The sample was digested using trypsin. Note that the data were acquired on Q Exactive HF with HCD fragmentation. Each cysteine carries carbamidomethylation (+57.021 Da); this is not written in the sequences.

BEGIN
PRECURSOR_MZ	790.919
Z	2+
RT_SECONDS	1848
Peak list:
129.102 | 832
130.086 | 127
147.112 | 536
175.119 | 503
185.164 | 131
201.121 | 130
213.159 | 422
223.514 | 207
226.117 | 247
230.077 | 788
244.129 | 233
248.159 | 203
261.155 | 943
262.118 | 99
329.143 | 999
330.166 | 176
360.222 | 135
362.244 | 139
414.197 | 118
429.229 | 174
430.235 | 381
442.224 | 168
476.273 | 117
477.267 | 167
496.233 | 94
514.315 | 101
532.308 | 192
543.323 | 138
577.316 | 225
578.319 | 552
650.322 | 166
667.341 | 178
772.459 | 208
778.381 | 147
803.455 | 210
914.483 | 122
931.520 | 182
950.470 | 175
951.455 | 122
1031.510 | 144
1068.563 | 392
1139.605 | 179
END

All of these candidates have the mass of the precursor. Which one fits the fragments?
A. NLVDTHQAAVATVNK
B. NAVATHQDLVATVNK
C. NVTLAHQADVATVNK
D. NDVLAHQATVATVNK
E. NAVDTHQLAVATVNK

D fits best. b and y ions matched to peaks: 7 for A, 5 for B, 5 for C, 14 for D and 5 for E.

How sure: almost certain
Matched peaks: b3 at 329.143, y2 at 261.155, y1-18 at 129.102, b2 at 230.077, y1 at 147.112, int VL at 213.159, y10 at 1068.563, y2-17 at 244.129, y8 at 803.455, y5 at 532.308, y9 at 931.520, y11 at 1139.605, b9 at 950.470, b4 at 442.224, b6 at 650.322, b7 at 778.381, b10-18 at 1031.510, y3 at 360.222, int VL-28 at 185.164, int TV at 201.121, y1-17 at 130.086, y9-17 at 914.483, b5-17 at 496.233